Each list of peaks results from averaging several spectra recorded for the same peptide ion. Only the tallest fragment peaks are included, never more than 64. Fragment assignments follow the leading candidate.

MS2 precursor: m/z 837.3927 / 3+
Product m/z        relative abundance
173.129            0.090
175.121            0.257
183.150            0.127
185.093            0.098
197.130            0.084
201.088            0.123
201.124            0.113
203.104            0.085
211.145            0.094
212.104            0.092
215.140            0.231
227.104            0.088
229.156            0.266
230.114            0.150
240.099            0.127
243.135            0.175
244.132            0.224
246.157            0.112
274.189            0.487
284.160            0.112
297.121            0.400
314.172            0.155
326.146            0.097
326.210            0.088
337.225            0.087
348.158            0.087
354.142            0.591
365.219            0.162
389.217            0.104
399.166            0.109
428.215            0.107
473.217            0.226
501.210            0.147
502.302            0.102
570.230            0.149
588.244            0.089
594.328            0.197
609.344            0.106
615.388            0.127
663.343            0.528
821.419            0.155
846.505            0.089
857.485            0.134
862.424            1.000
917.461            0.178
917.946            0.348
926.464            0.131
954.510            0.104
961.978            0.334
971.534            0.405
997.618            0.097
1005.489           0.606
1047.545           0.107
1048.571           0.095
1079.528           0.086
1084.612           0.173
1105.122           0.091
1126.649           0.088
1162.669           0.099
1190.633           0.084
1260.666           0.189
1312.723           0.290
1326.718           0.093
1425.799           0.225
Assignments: y1 175.121, int(AE) 201.088, a2 212.104, b2 240.099, b3 297.121, a4 326.146, b4 354.142, int(PWD) 399.166, int(AEQV) 428.215, a5 473.217, b5 501.210, b6-H2O 570.230, b6 588.244, y10++ 663.343, y13++ 862.424, y14-NH3++ 917.946, y15++ 961.978, y16++ 1005.489
Interpretation: Q[Gln->pyro-Glu]QGGFSAQPWDWAFYAEQVRR (0.90)
Mods: cyclisation to pyroglutamate on Q1; Formula: C116H156N32O32; Explained intensity: 44%; Bonds covered: 8 of 20; From protein: Dipeptidyl carboxypeptidase (dcp, P24171); Order taken from the database: Q1-Q2, A7-Q8, P9-D11, W12-R20

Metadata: Source organism: Escherichia coli. MS/MS fragmentation: HCD.